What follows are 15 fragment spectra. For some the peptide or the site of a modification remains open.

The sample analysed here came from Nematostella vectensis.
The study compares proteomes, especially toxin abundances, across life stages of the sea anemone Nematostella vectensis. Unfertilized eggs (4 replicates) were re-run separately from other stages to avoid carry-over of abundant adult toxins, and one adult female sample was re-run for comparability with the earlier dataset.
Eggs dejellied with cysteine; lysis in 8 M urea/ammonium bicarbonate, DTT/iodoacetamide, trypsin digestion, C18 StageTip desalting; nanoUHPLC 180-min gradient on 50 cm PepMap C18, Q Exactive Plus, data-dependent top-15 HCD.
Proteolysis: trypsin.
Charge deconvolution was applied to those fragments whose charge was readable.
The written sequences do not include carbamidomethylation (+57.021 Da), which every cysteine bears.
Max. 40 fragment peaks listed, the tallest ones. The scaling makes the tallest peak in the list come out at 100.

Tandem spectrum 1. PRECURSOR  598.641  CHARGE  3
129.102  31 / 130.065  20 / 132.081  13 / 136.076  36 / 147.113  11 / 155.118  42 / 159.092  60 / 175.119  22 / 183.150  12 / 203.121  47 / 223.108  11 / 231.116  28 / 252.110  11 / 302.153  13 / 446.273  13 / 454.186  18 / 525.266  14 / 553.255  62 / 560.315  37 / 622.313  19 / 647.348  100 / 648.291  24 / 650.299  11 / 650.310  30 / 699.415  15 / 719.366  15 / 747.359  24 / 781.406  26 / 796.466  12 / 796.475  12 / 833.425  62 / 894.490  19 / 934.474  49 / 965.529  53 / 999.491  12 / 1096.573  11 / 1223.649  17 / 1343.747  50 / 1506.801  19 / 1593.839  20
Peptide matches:
1. AMHNVPPLTWSNSIAR (99%)
Elemental formula: C79H124N24O22S; Theoretical neutral mass: 1792.9043 Da; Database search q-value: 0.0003
Assigned peaks: W immonium at 159.092 | y_1 at 175.119 | internal HN at 252.110 | y_4 at 446.273 | b_4 at 454.186 | b_5 at 553.255 | y_5 at 560.315 | a_6 at 622.313 | y_6 at 647.348 | b_6 at 650.310 | a_7 at 719.366 | b_7 at 747.359 | y_7 at 833.425 | y_8 at 934.474 | y_11-H2O at 1223.649

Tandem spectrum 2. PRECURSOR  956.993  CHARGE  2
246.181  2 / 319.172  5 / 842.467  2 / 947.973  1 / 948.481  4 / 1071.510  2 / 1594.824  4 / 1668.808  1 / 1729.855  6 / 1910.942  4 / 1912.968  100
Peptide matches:
1. RSLLKEDDVYIFDSGR (60%)
2. none of these (40%)
Assigned peaks: y_3 at 319.172 | b_7 at 842.467 | prec-H2O++ at 947.973 | prec-NH3++ at 948.481 | y_9 at 1071.510 | b_13 at 1594.824 | prec at 1912.968

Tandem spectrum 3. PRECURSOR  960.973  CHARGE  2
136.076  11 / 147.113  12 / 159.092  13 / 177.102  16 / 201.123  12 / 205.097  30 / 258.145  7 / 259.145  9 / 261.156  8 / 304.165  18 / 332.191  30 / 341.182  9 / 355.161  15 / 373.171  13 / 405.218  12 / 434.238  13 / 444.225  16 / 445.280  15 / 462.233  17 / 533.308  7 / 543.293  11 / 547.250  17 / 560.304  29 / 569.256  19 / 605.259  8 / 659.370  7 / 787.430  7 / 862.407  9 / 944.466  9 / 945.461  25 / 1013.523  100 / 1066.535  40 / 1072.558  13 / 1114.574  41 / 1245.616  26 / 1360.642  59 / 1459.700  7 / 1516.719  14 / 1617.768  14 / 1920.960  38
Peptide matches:
1. GFVTGVDMTPEQVDIANK (99%)
Elemental formula: C83H133N21O29S; Theoretical neutral mass: 1919.9299 Da; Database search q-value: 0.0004
Assigned peaks: y_1 at 147.113 | a_2 at 177.102 | internal VT at 201.123 | b_2 at 205.097 | internal VTG at 258.145 | y_2 at 261.156 | b_3 at 304.165 | y_3 at 332.191 | internal PEQ at 355.161 | internal TGVD at 373.171 | b_4 at 405.218 | a_5 at 434.238 | b_5-H2O at 444.225 | y_4 at 445.280 | b_5 at 462.233 | b_6-H2O at 543.293 | y_5 at 560.304 | internal PEQVD at 569.256 | y_6 at 659.370 | y_7 at 787.430 | y_9 at 1013.523 | y_10 at 1114.574 | y_11 at 1245.616 | y_12 at 1360.642 | y_13 at 1459.700 | y_14 at 1516.719 | y_15 at 1617.768

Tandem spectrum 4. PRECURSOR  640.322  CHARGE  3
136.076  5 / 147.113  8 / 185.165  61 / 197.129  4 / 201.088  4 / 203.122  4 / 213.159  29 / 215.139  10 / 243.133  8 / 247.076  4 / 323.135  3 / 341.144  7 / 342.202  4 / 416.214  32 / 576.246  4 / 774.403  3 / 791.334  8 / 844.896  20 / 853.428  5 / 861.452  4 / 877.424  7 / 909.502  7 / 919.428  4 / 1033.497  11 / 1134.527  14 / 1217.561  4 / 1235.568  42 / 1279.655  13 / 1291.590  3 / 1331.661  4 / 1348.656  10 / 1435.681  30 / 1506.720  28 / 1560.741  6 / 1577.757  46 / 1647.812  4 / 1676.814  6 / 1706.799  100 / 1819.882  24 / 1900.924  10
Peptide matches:
1. VLEAASITTNKNTCPGDK (99%)
Elemental formula: C79H135N23O30S; Theoretical neutral mass: 1917.9466 Da; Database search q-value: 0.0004
Assigned peaks: y_1 at 147.113 | a_2 at 185.165 | internal IT-H2O at 197.129 | internal EA at 201.088 | b_2 at 213.159 | internal IT at 215.139 | internal LE at 243.133 | b_3 at 342.202 | y_4 at 416.214 | y_5 at 576.246 | y_7 at 791.334 | y_16-H2O++ at 844.896 | y_8 at 919.428 | y_10 at 1134.527 | y_11-H2O at 1217.561 | y_11 at 1235.568 | y_12 at 1348.656 | y_13 at 1435.681 | y_14 at 1506.720 | y_15-NH3 at 1560.741 | y_15 at 1577.757 | y_16 at 1706.799 | y_17 at 1819.882

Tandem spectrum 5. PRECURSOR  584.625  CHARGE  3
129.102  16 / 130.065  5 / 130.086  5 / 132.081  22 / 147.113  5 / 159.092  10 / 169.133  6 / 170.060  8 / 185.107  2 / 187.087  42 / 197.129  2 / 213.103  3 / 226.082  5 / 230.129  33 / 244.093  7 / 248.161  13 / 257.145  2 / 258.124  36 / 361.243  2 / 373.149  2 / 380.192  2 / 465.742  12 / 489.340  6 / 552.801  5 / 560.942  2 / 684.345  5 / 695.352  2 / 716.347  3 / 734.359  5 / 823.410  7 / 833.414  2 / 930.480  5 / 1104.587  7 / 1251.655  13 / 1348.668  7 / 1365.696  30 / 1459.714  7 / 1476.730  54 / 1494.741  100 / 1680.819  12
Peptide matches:
1. AWENFEENKDKLTK (99%)
Elemental formula: C78H118N20O26; Theoretical neutral mass: 1750.8526 Da; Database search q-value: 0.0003
Assigned peaks: y_1-H2O at 129.102 | y_1-NH3 at 130.086 | y_1 at 147.113 | W immonium at 159.092 | internal EN-H2O at 226.082 | a_2 at 230.129 | internal EN at 244.093 | y_2 at 248.161 | b_2 at 258.124 | y_3 at 361.243 | y_4 at 489.340 | y_9++ at 552.801 | y_13+++ at 560.942 | y_9 at 1104.587 | y_10 at 1251.655 | y_11-NH3 at 1348.668 | y_11 at 1365.696 | y_12-H2O at 1476.730 | y_12 at 1494.741 | y_13 at 1680.819

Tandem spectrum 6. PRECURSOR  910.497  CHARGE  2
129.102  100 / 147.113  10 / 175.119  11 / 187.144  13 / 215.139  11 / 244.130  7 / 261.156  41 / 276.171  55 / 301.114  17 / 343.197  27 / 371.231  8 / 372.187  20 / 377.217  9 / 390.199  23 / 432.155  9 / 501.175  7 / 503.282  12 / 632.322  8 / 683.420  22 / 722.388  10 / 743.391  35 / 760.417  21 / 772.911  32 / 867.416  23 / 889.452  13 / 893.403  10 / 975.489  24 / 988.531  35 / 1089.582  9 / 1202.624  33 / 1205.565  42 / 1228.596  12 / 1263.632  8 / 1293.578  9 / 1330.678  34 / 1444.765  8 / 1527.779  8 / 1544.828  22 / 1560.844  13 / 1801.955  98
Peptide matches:
1. FKTLQDVVEKEIENK (99%)
Elemental formula: C81H134N20O27; Theoretical neutral mass: 1818.9727 Da; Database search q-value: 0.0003
Assigned peaks: y_1-H2O at 129.102 | y_1 at 147.113 | internal TL-CO at 187.144 | internal TL at 215.139 | y_2-NH3 at 244.130 | y_2 at 261.156 | b_2 at 276.171 | internal TLQ at 343.197 | internal KEI at 371.231 | y_3-H2O at 372.187 | b_3 at 377.217 | y_3 at 390.199 | y_4 at 503.282 | y_5 at 632.322 | y_12++ at 722.388 | y_6-NH3 at 743.391 | y_6 at 760.417 | y_13++ at 772.911 | y_7 at 889.452 | y_8 at 988.531 | y_10 at 1202.624 | y_11 at 1330.678 | y_13-NH3 at 1527.779 | y_13 at 1544.828

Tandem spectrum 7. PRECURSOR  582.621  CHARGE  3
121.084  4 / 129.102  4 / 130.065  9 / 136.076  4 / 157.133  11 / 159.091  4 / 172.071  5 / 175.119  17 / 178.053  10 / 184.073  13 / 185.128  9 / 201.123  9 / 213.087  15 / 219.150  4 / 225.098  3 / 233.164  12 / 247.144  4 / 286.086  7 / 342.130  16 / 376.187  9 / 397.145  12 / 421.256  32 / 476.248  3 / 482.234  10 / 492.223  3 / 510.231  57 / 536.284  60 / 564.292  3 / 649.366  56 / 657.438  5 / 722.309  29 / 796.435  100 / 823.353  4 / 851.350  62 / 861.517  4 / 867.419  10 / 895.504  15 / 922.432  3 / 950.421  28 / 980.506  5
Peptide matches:
1. HSGDLPDEVFLDFVR (99%)
Elemental formula: C79H116N20O25; Theoretical neutral mass: 1744.8420 Da; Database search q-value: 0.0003
Assigned peaks: y_1 at 175.119 | internal PD at 213.087 | internal VF-CO at 219.150 | b_2 at 225.098 | internal VF at 247.144 | internal PDE at 342.130 | internal EVF at 376.187 | b_4 at 397.145 | y_3 at 421.256 | a_5 at 482.234 | b_5-H2O at 492.223 | b_5 at 510.231 | y_4 at 536.284 | y_5 at 649.366 | b_7 at 722.309 | y_6 at 796.435 | a_8 at 823.353 | b_8 at 851.350 | y_7 at 895.504 | a_9 at 922.432 | b_9 at 950.421

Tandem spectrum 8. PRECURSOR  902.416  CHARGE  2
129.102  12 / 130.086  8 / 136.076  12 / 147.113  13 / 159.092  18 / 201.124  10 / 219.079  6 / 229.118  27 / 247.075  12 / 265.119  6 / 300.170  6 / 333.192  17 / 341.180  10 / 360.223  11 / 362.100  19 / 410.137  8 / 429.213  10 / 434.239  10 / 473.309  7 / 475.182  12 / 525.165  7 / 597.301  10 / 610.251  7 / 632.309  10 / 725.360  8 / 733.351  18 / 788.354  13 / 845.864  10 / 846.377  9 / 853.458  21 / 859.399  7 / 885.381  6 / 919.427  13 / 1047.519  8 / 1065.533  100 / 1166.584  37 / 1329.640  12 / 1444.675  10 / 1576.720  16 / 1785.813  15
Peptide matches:
1. IDMDYTPDKQYTWK (99%)
Elemental formula: C82H118N18O26S; Theoretical neutral mass: 1802.8185 Da; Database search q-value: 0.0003
Assigned peaks: y_1-H2O at 129.102 | y_1-NH3 at 130.086 | Y immonium at 136.076 | y_1 at 147.113 | W immonium at 159.092 | a_2 at 201.124 | internal DM-CO at 219.079 | b_2 at 229.118 | internal DM at 247.075 | internal YT at 265.119 | y_2 at 333.192 | internal PDK at 341.180 | internal DMD at 362.100 | internal MDY at 410.137 | y_3 at 434.239 | b_4 at 475.182 | internal DMDY at 525.165 | y_4 at 597.301 | y_5 at 725.360 | internal PDKQYT at 733.351 | y_12++ at 788.354 | y_13++ at 845.864 | y_6 at 853.458 | y_8-H2O at 1047.519 | y_8 at 1065.533 | y_9 at 1166.584 | y_10 at 1329.640 | y_11 at 1444.675

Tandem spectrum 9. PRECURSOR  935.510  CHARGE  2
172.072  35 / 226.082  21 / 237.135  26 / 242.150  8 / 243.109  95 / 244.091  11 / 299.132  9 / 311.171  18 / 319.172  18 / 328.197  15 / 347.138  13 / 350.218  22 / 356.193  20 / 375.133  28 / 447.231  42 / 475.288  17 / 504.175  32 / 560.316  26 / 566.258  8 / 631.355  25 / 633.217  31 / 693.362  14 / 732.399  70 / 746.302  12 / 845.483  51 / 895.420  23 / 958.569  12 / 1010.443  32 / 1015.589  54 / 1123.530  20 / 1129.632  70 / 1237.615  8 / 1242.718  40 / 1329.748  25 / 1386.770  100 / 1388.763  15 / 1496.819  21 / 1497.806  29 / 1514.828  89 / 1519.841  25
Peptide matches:
1. GNAIQGSLNGLITAIQSGR (99%)
Elemental formula: C78H136N26O27; Theoretical neutral mass: 1869.0068 Da; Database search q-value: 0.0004
Assigned peaks: b_2 at 172.072 | b_3-NH3 at 226.082 | internal IQ at 242.150 | b_3 at 243.109 | y_3 at 319.172 | a_4 at 328.197 | b_4 at 356.193 | y_4 at 447.231 | y_5 at 560.316 | y_6 at 631.355 | y_7 at 732.399 | y_8 at 845.483 | b_10-NH3 at 895.420 | y_9 at 958.569 | y_10 at 1015.589 | y_11 at 1129.632 | y_12 at 1242.718 | y_13 at 1329.748 | y_14 at 1386.770 | y_15-H2O at 1496.819 | y_15-NH3 at 1497.806 | y_15 at 1514.828

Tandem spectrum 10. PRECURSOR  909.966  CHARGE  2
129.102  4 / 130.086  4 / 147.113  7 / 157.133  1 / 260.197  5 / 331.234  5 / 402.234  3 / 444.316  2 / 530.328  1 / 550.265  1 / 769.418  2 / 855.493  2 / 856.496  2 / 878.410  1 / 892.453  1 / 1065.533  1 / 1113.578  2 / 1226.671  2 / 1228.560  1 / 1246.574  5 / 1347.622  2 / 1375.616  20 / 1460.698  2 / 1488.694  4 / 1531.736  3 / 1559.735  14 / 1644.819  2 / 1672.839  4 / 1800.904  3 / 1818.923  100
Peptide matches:
1. ALREGLECSTEEIAIK (90%)
Elemental formula: C76H131N21O28S; Theoretical neutral mass: 1817.9193 Da; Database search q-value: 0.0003
Assigned peaks: y_1-H2O at 129.102 | y_1-NH3 at 130.086 | y_1 at 147.113 | a_2 at 157.133 | y_2 at 260.197 | y_3 at 331.234 | y_4 at 444.316 | b_10-H2O++ at 550.265 | b_7 at 769.418 | b_11-H2O at 1228.560 | b_11 at 1246.574 | a_12 at 1347.622 | b_12 at 1375.616 | y_13-H2O at 1460.698 | b_13 at 1488.694 | a_14 at 1531.736 | b_14 at 1559.735 | prec at 1818.923

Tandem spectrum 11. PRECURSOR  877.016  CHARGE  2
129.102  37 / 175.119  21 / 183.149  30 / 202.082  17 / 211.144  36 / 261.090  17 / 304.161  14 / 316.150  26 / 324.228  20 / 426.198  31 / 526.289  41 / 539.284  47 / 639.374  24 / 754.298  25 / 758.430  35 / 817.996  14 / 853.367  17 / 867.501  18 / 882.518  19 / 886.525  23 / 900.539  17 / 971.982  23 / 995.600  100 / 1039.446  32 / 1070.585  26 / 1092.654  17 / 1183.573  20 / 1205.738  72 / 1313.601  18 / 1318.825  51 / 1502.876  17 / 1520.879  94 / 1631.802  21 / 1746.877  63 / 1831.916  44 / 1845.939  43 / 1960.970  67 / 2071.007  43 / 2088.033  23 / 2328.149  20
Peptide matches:
1. KGGIGNINIPILSDLTK (60%)
2. none of these (40%)
Assigned peaks: y_1-H2O at 129.102 | b_13++ at 639.374 | b_9 at 867.501 | y_8 at 886.525

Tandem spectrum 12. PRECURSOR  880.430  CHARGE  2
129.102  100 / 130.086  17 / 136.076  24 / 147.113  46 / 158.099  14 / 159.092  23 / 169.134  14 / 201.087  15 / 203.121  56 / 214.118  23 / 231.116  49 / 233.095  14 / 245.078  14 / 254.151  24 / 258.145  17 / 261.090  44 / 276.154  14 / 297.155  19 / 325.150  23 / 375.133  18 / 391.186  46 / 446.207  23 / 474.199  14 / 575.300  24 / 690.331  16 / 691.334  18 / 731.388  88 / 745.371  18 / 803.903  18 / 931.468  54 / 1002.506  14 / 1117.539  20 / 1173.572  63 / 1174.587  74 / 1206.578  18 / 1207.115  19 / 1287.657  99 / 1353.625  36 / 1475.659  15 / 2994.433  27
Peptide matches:
1. MEGGVLGNALQDAIDEK (99%)
Elemental formula: C73H122N20O28S; Theoretical neutral mass: 1758.8458 Da; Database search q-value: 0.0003
Assigned peaks: y_1-H2O at 129.102 | y_1-NH3 at 130.086 | y_1 at 147.113 | internal GGV at 214.118 | a_2 at 233.095 | y_2-H2O at 258.145 | b_2 at 261.090 | y_2 at 276.154 | b_4 at 375.133 | y_3 at 391.186 | a_5 at 446.207 | b_5 at 474.199 | y_5 at 575.300 | y_6 at 690.331 | y_8 at 931.468 | y_9 at 1002.506 | y_11 at 1173.572

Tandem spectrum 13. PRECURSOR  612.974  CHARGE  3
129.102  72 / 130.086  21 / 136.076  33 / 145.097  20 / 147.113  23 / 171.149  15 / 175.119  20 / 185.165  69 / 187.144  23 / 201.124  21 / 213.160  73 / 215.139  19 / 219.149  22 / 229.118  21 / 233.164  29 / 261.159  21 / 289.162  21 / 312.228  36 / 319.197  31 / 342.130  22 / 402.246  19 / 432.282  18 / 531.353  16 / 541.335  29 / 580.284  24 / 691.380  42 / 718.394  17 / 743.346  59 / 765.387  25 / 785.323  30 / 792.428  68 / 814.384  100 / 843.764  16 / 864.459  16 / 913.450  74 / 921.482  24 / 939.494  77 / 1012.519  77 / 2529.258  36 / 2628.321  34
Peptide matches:
1. IDSPEDAGIFTCVLTAK (99%)
Elemental formula: C80H129N19O28S; Theoretical neutral mass: 1835.8975 Da; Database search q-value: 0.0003
Assigned peaks: y_1-H2O at 129.102 | y_1-NH3 at 130.086 | y_1 at 147.113 | a_2 at 201.124 | b_2 at 229.118 | y_3 at 319.197 | internal PED at 342.130 | y_4 at 432.282 | y_5 at 531.353 | y_6 at 691.380 | b_8 at 785.323 | y_7 at 792.428 | y_8-H2O at 921.482 | y_8 at 939.494

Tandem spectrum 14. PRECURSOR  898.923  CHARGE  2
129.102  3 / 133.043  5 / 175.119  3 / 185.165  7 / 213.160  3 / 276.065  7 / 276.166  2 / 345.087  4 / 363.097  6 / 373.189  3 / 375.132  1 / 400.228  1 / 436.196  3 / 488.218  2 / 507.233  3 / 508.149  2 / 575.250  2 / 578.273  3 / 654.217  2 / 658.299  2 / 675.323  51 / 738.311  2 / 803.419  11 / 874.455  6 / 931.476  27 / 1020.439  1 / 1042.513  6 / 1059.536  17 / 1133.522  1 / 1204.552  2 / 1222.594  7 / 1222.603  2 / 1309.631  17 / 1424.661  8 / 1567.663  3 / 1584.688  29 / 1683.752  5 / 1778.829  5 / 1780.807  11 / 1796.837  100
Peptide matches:
1. LVCDSYQGAKPAACTR (99%)
Elemental formula: C74H121N23O25S2; Theoretical neutral mass: 1795.8345 Da; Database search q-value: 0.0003
Assigned peaks: C(cam) immonium at 133.043 | y_1 at 175.119 | a_2 at 185.165 | b_2 at 213.160 | internal CD at 276.065 | y_2 at 276.166 | internal CDS-H2O at 345.087 | internal CDS at 363.097 | b_3 at 373.189 | internal VCD at 375.132 | y_3 at 436.196 | b_4 at 488.218 | y_4 at 507.233 | b_5 at 575.250 | y_5 at 578.273 | y_6-NH3 at 658.299 | y_6 at 675.323 | b_6 at 738.311 | y_7 at 803.419 | y_8 at 874.455 | y_9 at 931.476 | y_10-NH3 at 1042.513 | y_10 at 1059.536 | y_11 at 1222.603 | y_12 at 1309.631 | y_13 at 1424.661 | y_14-NH3 at 1567.663 | y_14 at 1584.688 | y_15 at 1683.752 | prec at 1796.837

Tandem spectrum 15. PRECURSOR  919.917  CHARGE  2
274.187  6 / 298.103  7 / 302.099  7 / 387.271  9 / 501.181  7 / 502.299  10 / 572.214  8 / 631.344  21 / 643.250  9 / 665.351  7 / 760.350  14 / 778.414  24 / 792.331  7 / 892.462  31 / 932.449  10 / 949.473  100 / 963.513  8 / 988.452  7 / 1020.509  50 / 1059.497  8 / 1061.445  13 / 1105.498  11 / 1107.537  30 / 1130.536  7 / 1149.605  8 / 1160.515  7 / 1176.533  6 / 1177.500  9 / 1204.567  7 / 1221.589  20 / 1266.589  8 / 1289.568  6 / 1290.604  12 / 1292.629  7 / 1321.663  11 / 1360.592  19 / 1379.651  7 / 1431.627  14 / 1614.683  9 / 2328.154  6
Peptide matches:
1. EADSDGDGTVNIEEFIK (90%)
Elemental formula: C77H119N19O33; Theoretical neutral mass: 1837.8218 Da; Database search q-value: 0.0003
Assigned peaks: b_3-H2O at 298.103 | y_5 at 665.351 | y_7 at 892.462 | y_10 at 1149.605 | y_12 at 1321.663